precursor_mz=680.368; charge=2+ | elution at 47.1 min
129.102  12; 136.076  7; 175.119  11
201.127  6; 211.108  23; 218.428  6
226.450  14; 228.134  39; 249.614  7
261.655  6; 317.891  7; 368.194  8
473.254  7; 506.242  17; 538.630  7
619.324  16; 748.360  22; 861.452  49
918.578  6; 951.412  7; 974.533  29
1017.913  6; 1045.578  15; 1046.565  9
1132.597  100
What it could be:
  VQSALLEIMAER (0.99)
Chemical formula: C58H102N16O19S | Calculated monoisotopic mass: 1358.7228 Da | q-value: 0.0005 | Stretches of unproven order: V1-Q2, M9-E11
Matched peaks:
129.102  12 [?]; 136.076  7 [?]; 175.119  11 [y1]
201.127  6 [?]; 211.108  23 [b2-17]; 218.428  6 [?]
226.450  14 [?]; 228.134  39 [b2]; 249.614  7 [?]
261.655  6 [?]; 317.891  7 [?]; 368.194  8 [b4-18]
473.254  7 [?]; 506.242  17 [y4]; 538.630  7 [?]
619.324  16 [y5]; 748.360  22 [y6]; 861.452  49 [y7]
918.578  6 [?]; 951.412  7 [?]; 974.533  29 [y8]
1017.913  6 [?]; 1045.578  15 [y9]; 1046.565  9 [?]
1132.597  100 [y10]

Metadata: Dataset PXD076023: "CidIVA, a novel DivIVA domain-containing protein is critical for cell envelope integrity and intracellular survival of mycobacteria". For digestion, trypsin was used. The peptide ions were fragmented by HCD; the mass spectrometer was orbitrap.